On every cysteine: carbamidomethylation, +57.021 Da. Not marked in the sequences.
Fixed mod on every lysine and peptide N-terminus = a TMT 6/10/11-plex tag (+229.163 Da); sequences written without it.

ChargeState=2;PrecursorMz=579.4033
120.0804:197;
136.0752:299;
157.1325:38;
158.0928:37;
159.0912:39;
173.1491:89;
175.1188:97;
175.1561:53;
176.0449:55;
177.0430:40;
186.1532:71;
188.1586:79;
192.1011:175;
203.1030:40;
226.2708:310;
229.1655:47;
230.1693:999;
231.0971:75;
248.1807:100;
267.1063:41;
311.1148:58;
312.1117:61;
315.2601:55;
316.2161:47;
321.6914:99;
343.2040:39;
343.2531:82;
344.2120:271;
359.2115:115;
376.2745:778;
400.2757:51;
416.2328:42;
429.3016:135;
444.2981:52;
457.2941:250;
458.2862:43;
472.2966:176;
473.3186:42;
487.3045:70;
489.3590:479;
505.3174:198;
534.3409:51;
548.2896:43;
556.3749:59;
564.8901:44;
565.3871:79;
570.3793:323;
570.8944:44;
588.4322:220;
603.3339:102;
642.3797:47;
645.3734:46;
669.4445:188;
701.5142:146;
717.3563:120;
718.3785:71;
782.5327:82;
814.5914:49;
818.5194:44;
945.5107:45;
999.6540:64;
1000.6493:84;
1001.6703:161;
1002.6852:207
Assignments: 376.27 -> y_1 +K, 489.36 -> y_2 +L, 588.43 -> y_3 +V, 701.51 -> y_4 +L, 400.28 -> b_2 +VA, 457.29 -> b_3 +G, 570.38 -> b_4 +L, 669.44 -> b_5 +V, 782.53 -> b_6 +L, 429.30 -> a_3, 570.89 -> parent-17^2, 230.17 -> intact tag
First choice: VAGLVLK - highly likely, 95%
Modified residues: only the fixed ones
Chemical formula: C49[13C]8H102N10[15N]2O12
Backbone bonds with an ion: 5 of 6
Protein match: LisH domain-containing protein ARMC9 (ARMC9, Q7Z3E5)
Organism: Homo sapiens
Order taken from the database: V1-A2

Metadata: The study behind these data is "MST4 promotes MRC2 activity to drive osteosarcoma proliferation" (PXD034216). Organism(s): Homo sapiens. Experimental condition: strain: SaOS-2; material: osteosarcoma cells; tmt mix: MST4 overexpression and empty vector control, three replicates each. Peptides were generated by digestion with trypsin. Measured on Orbitrap Fusion (HCD).